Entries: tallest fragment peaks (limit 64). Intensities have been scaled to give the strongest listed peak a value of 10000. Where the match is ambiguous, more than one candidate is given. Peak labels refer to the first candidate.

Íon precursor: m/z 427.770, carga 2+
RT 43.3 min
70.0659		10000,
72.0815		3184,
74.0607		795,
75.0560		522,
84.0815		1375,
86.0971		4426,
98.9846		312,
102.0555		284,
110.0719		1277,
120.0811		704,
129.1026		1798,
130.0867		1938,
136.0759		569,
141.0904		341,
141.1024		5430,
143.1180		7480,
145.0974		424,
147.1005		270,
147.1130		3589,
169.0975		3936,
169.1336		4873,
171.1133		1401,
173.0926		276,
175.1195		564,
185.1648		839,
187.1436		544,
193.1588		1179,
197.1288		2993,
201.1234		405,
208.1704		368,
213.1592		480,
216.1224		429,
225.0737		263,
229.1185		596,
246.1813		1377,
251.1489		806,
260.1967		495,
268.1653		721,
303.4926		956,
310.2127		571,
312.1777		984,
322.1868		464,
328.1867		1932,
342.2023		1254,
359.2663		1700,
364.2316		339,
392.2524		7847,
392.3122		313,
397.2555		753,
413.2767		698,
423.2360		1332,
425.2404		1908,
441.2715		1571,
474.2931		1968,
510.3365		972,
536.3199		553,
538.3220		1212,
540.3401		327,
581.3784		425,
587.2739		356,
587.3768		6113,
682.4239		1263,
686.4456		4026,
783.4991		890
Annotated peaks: Imm-P (70.07); Imm-V (72.08); Imm-K-NH3 (84.08); Imm-L/I (86.10); y1-H2O (129.10); y1-NH3 (130.09); a2 (141.10); y1 (147.11); b2 (169.10); int(PV-CO) (169.13); int(VI-CO) (185.16); int(PV) (197.13); int(ID-CO) (201.12); int(VI) (213.16); int(ID) (229.12); y2 (246.18); b3 (268.17); int(PVI) (310.21); int(VID) (328.19); int(IDL) (342.20); y3 (359.27); y7^2+ (392.25); int(PVID) (425.24); int(VIDL) (441.27); y4 (474.29); int(PVIDL) (538.32); y5 (587.38); y6 (686.45); y7 (783.50)
Ranked matches:
- APVIDLVK, 99%
Share of listed intensity explained: 73%; Bond coverage: 7 of 7; Protein: Large ribosomal subunit protein uL15 (RpL27A, P41092); Protein's organism: Drosophila melanogaster

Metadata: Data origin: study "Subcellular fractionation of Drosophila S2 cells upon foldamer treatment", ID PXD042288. The sample comes from Drosophila melanogaster. Cells were separated with a subcellular protein fractionation kit with an adapted MNase step, then digested by iST with SP3. Peptides were run on nanoLC C18 with a 50-min gradient and DDA on a Q Exactive HF or Orbitrap Exploris 480. Sample details: material: cultured cells; medium: Schneider's Drosophila medium; time: 48 h. Peptides were produced with trypsin as the protease. Peptides were fragmented with HCD and the spectra were recorded on Q Exactive HF.